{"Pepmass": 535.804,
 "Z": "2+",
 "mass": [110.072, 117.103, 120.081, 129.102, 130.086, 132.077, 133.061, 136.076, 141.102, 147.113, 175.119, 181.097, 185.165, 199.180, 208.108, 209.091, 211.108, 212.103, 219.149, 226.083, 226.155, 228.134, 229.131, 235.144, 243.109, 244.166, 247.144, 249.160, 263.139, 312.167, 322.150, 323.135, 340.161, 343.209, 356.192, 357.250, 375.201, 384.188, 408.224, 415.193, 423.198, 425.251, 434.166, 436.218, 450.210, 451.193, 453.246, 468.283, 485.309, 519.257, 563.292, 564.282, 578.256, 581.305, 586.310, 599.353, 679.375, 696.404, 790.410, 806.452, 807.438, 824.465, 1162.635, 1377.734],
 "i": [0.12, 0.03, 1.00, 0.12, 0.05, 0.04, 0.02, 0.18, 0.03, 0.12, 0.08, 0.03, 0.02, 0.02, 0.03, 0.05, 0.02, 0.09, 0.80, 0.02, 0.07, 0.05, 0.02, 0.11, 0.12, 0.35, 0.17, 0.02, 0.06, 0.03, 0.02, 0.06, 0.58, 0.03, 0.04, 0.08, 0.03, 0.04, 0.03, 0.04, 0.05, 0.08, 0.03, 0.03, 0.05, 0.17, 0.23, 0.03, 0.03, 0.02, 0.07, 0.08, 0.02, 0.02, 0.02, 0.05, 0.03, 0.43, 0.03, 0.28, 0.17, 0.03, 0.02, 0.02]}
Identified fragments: {"imm. F": 120.081, "y1-H2O": 129.102, "y1-NH3": 130.086, "y1": 147.113, "internal-PN": 212.103, "a2": 219.149, "y2-H2O": 226.155, "internal-VQ": 228.134, "b2-H2O": 229.131, "internal-NQ": 243.109, "y2": 244.166, "b2": 247.144, "internal-QPN": 340.161, "internal-NQL": 356.192, "y3": 357.250, "b3": 375.201, "internal-PNQL": 453.246, "y4-NH3": 468.283, "y4": 485.309, "y5": 599.353, "y6-NH3": 679.375, "y6": 696.404, "y7-NH3": 807.438, "y7": 824.465}
Match: FVQPNQLPK
Estimated confidence: very strong, 99%
Modified residues: none | Elemental formula: C50H79N13O13 | Explained intensity: 69% | Cleavages seen: 7 of 8 | Observed mass: 1069.593 Da | Order taken from the database: F1-V2

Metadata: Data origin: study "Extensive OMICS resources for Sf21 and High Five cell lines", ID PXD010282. Species listed for the study: Spodoptera frugiperda and Trichoplusia ni. Conditions of this sample: strain: Sf21; material: cells; extract: tryptic peptides, high pH reversed-phase prefractionated; method: MaxQuant Andromeda peak list, HCD FTMS. Digestion protease: trypsin. Fragments with a clear isotope pattern were recalculated as singly charged ions.